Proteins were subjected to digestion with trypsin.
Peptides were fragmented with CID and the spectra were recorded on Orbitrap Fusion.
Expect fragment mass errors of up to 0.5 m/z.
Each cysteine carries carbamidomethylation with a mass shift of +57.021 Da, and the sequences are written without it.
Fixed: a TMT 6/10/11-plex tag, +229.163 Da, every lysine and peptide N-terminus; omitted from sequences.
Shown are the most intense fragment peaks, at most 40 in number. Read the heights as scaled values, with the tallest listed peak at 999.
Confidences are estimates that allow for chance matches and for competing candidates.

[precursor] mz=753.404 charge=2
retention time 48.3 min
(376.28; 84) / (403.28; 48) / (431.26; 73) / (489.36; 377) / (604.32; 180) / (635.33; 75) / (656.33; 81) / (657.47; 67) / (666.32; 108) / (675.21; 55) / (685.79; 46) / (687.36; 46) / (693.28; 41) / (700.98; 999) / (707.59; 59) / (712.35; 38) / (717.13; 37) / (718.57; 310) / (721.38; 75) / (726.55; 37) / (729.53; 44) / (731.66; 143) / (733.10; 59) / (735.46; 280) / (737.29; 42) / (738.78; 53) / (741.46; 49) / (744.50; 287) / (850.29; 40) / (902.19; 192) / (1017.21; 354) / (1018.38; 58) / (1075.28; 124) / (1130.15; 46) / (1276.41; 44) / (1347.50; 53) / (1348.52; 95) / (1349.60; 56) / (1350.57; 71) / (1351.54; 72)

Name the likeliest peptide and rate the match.
GGSPQMDDIK
Certainty: 99%

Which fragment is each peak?
376.28: y1
403.28: a3
431.26: b3
489.36: y2
604.32: y3
656.33: b5
744.50: precursor-H2O^2+
850.29: y5
902.19: b7
1017.21: b8
1018.38: b8 M+1

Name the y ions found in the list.
y1, y2, y3 and y5.

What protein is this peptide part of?
Translation initiation factor eIF2B subunit epsilon (EIF2B5, Q13144), residues 542 to 551.